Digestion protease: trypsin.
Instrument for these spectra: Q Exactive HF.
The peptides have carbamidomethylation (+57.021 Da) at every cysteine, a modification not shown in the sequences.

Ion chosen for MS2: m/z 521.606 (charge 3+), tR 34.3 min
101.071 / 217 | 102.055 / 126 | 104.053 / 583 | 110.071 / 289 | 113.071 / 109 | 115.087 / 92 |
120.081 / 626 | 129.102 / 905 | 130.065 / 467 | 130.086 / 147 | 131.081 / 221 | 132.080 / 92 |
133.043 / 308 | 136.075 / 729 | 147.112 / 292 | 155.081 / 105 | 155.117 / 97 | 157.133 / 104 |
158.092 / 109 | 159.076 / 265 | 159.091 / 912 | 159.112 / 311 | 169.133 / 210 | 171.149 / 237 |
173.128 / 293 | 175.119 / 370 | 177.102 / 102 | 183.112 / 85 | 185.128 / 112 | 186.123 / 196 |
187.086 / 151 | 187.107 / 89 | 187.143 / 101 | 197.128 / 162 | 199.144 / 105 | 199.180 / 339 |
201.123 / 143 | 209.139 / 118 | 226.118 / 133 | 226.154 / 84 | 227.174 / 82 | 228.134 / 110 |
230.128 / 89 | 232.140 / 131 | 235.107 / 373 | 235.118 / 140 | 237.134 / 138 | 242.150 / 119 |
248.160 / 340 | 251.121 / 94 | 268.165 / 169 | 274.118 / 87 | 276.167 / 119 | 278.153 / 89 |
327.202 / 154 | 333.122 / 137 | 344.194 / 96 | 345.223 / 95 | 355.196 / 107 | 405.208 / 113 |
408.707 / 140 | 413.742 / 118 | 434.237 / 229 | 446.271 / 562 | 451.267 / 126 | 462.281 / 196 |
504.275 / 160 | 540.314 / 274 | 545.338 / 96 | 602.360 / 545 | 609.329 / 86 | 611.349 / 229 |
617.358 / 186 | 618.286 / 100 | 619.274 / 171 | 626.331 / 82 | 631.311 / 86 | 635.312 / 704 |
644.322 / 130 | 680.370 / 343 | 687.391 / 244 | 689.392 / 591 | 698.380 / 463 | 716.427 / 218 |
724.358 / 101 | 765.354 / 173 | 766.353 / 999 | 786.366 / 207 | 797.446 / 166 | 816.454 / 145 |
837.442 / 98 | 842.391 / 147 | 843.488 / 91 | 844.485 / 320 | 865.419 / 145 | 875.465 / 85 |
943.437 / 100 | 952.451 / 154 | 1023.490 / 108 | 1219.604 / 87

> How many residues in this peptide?
Its length is 15 residues.

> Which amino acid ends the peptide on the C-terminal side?
Lysine, K.

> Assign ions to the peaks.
[(104.053, "imm(M)"), (129.102, "y1-18"), (130.086, "y1-17"), (131.081, "a2"), (147.112, "y1"), (159.076, "b2"), (159.091, "imm(W)"), (248.160, "y2"), (268.165, "int. PVA"), (333.122, "int. MNS"), (344.194, "b4"), (355.196, "int. PVAS"), (434.237, "y3"), (540.314, "b6"), (611.349, "b7"), (618.286, "y5-17"), (635.312, "y5"), (680.370, "b8-18"), (698.380, "b8"), (766.353, "y6"), (797.446, "b9"), (865.419, "y7"), (952.451, "y8"), (1023.490, "y9"), (1219.604, "y11")]

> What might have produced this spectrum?
* ASGKPVASVMNSWTK: very high

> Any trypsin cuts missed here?
No, none.

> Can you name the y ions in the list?
y1, y2, y3, y5, y6, y7, y8, y9 and y11.

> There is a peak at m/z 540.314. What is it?
That peak, m/z 540.314, is b6: the first 6 residues (ASGKPV), charge 1+.

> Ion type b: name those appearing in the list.
b2, b4, b6, b7, b8 and b9.